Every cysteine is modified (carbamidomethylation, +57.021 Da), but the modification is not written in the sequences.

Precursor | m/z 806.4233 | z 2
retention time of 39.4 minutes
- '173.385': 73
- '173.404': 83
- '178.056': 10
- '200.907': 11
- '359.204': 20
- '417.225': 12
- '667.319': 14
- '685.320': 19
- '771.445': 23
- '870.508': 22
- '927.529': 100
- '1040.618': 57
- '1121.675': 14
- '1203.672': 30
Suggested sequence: SGTYYLGVEAVLSPR 90%
PTMs: none | Calculated monoisotopic mass: 1610.8304 Da | Mass error: +1.0 ppm | Matched intensity: 58% | Bond coverage: 6 of 14 | From protein: Uncharacterized protein (FEAC_24340, A0A0D8FRA0) | Residues whose order the peaks leave open: S1-Y4, E9-L12, S13-R15
Assigned peaks: 927.529 y9, 1040.618 y10, 1203.672 y11, 771.445 y7, 870.508 y8, 359.204 y3, 685.320 b6, 667.319 b6-H2O

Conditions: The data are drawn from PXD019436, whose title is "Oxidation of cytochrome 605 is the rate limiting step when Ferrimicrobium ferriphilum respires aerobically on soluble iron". Sampled organism(s): Ferrimicrobium acidiphilum DSM 19497. Peptides were produced with trypsin as the protease. Acquired on Orbitrap Fusion with HCD.